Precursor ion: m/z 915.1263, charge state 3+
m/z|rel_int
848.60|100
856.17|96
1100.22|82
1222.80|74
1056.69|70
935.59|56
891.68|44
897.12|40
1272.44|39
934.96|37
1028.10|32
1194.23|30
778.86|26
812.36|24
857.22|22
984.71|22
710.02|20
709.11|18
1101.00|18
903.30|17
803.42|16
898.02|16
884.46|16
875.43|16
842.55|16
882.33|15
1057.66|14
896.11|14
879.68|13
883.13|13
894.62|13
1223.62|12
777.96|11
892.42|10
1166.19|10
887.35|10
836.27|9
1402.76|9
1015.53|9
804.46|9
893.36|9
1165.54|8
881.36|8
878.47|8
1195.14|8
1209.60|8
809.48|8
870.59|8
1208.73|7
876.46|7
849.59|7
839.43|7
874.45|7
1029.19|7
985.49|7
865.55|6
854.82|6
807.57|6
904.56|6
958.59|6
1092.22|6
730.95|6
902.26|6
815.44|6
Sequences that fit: {"TVVGGMSGSVSAPGGFLQGGGHSPLSPFR": "high"}
Mods: none; Elemental formula: C120H187N35O37S; Theoretical neutral mass: 2742.3548 Da; Mass error: +0.8 ppm; Cleavages seen: 14 of 28; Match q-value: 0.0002; Protein's organism: Ceratopteris richardii
Interpreted peaks:
y15++	778.86
y7	803.42
y7 isotope	804.46
y16++	807.57
y27+++	848.60
y17++	856.17
b10	875.43
b10 isotope	876.46
y18++	891.68
y19++	934.96
y20++	984.71
b12-H2O	1015.53
y21++	1028.10
y22++	1056.69
y23++	1100.22
y24++	1165.54
y25++	1194.23
y26++	1222.80
y27++	1272.44

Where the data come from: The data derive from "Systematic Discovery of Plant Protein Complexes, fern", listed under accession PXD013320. The sample is from Ceratopteris richardii. Recorded for this sample: run type: fraction series; material: frond extract; extract: native extract, size exclusion chromatography. For digestion, trypsin was used. Spectra were acquired on Orbitrap Fusion. Fragment masses are of low resolution, good to about 0.5 m/z.